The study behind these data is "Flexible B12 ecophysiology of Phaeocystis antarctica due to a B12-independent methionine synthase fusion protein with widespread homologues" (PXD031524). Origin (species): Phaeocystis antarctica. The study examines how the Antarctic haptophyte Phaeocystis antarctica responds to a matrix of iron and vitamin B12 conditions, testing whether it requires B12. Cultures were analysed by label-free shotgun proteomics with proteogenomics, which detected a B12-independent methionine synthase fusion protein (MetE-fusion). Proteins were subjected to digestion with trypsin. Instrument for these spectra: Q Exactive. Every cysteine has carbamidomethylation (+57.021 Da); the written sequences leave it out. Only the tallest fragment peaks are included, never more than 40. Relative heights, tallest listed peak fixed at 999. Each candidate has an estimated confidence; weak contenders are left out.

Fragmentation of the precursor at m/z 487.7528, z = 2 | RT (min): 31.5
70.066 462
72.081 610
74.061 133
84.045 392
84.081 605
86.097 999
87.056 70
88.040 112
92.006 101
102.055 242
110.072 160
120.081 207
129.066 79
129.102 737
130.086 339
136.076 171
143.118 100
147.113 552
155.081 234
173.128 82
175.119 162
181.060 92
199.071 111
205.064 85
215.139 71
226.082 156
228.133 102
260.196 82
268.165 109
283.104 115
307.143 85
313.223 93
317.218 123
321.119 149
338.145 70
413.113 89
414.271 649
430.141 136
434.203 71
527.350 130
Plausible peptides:
  ENGM(+15.99)IPGIK (0.99)
PTMs: oxidation on M4
Molecular formula: C41H71N11O14S
Theoretical neutral mass: 973.4903 Da
Mass error: +0.8 ppm
Share of listed intensity explained: 69%
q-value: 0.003
Protein's organism: Phaeocystis antarctica
Observed mass: 973.491 Da
Fragment annotation: {"immonium P": 70.07, "immonium E-H2O": 84.05, "immonium K-NH3": 84.08, "immonium L/I": 86.10, "immonium N": 87.06, "a1": 102.06, "y1-H2O": 129.10, "y1-NH3": 130.09, "y1": 147.11, "PG internal": 155.08, "GM(+15.99) internal": 205.06, "b2-H2O": 226.08, "y2": 260.20, "IPG internal": 268.17, "b3-H2O": 283.10, "y3": 317.22, "y4": 414.27, "b4-H2O": 430.14, "y5": 527.35}